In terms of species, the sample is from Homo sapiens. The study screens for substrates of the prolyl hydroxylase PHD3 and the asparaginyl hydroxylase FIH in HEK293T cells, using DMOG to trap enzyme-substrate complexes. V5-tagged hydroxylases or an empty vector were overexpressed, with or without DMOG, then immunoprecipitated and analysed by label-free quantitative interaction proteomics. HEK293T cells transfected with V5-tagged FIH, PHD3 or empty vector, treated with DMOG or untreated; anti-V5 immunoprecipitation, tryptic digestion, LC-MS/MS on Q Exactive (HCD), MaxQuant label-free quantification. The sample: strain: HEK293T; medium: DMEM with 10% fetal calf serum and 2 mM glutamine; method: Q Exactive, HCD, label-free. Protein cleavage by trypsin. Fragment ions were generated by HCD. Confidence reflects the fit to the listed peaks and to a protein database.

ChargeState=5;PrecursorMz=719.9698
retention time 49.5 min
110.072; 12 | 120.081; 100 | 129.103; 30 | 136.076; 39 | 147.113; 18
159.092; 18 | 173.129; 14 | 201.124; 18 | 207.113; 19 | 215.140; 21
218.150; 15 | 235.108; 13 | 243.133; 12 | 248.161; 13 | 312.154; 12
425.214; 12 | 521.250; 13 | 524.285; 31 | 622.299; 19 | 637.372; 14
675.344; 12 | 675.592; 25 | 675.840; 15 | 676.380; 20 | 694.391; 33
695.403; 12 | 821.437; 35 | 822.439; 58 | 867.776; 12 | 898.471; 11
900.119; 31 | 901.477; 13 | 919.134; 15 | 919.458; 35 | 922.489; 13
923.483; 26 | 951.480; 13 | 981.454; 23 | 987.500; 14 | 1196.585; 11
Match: SHTVVIGFGPSELQELGKTNLEHTTGQLTTMNR
Assignment confidence: 0.90
PTMs: none; Matched intensity: 39%; Species: Homo sapiens; Precursor neutral mass: 3594.813 Da
Ions assigned:
* 110.072 = immonium H
* 120.081 = immonium F
* 425.214 = b4
* 521.250 = y4
* 524.285 = b5
* 622.299 = y5
* 637.372 = b6
* 676.380 = b7-18
* 694.391 = b7
* 867.776 = y23(3+)
* 898.471 = b9
* 900.119 = y24(3+)
* 919.134 = y25(3+)
* 951.480 = y17(2+)